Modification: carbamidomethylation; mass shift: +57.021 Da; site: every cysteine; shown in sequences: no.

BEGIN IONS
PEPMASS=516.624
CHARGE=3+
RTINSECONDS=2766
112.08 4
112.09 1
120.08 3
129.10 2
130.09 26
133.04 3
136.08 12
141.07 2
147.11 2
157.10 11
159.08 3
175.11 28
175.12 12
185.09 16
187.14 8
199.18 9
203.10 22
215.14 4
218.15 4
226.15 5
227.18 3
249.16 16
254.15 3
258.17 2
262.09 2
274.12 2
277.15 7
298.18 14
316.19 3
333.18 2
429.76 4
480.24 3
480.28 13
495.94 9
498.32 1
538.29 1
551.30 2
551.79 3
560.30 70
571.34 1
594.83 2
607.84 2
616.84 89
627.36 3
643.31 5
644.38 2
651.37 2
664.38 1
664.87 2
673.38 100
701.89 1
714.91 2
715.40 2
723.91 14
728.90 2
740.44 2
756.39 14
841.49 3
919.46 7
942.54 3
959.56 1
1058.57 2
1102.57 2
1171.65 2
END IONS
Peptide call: TTLLCTTIEALRR
Certainty: 99%
Theoretical neutral mass: 1546.8501 Da
Share of listed intensity explained: 75%
Observed mass: 1546.850 Da
Marked peaks:
112.09 → R-NH3 immonium
133.04 → C(cam) immonium
175.11 → a(2)
175.12 → y(1)
185.09 → b(2)-H2O
187.14 → int(TL-CO)
199.18 → int(LL-CO)
203.10 → b(2)
215.14 → int(TL)
227.18 → int(LL)
258.17 → y(4)^2+
262.09 → int(CT)
274.12 → int(LC)
298.18 → b(3)-H2O
316.19 → b(3)
429.76 → y(7)^2+
480.28 → y(8)^2+
498.32 → y(4)-NH3
551.30 → y(9)-H2O^2+
551.79 → y(9)-NH3^2+
560.30 → y(9)^2+
607.84 → y(10)-H2O^2+
616.84 → y(10)^2+
627.36 → y(5)-NH3
644.38 → y(5)
664.38 → y(11)-H2O^2+
664.87 → y(11)-NH3^2+
673.38 → y(11)^2+
714.91 → y(12)-H2O^2+
715.40 → y(12)-NH3^2+
723.91 → y(12)^2+
740.44 → y(6)-NH3
841.49 → y(7)-NH3
942.54 → y(8)-NH3
959.56 → y(8)
1102.57 → y(9)-NH3

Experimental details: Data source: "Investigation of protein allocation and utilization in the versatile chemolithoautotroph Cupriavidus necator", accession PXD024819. Taxon: Cupriavidus necator H16. Recorded for this sample: strain: H16 (DSM 428); genome: GCA_000009285.2; material: whole cells; setting: chemostat steady state; medium: minimal medium, ammonium limitation (fructose carbon source); dilution rate: 0.20 per hour. Proteins were proteolysed with trypsin. The spectra come from Q Exactive HF, and fragmentation was by HCD.